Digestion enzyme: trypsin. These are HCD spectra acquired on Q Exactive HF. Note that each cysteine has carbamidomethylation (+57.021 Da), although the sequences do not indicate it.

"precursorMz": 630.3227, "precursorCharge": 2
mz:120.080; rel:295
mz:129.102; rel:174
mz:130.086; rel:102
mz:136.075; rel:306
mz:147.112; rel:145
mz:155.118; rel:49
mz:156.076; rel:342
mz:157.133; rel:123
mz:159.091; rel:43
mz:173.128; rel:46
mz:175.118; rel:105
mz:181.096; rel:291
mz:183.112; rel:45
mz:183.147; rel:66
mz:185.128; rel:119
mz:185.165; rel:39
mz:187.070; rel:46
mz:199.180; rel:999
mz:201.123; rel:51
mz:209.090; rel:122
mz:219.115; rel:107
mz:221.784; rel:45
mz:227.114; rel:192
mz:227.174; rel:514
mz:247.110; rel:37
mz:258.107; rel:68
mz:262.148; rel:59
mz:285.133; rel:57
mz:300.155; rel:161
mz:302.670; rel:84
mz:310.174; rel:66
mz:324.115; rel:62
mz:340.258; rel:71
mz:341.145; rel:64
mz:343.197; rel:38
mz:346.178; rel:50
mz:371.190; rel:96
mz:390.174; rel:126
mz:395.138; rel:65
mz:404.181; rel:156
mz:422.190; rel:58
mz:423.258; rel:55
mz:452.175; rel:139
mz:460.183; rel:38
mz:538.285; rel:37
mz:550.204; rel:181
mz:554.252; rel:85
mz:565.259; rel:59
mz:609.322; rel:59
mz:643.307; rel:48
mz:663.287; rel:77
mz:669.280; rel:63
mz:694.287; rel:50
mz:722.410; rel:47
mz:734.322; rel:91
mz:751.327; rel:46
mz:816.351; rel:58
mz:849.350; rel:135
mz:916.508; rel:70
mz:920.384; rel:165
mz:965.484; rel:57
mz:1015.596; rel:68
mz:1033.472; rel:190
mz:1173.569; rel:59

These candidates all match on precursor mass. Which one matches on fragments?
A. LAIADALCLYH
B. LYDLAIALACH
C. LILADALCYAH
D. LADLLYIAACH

LILADALCYAH, labeled C.

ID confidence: 99%
Fragment annotation: 136.075 (immonium Y) | 156.076 (y1) | 157.133 (internal LA-CO) | 185.128 (internal LA) | 187.070 (internal AD) | 199.180 (a2) | 227.114 (y2) | 227.174 (b2) | 258.107 (internal ADA) | 300.155 (internal LAD) | 340.258 (b3) | 371.190 (internal LADA) | 390.174 (y3) | 395.138 (internal CYA) | 460.183 (internal DALC) | 550.204 (y4) | 663.287 (y5) | 734.322 (y6) | 849.350 (y7) | 920.384 (y8) | 1033.472 (y9)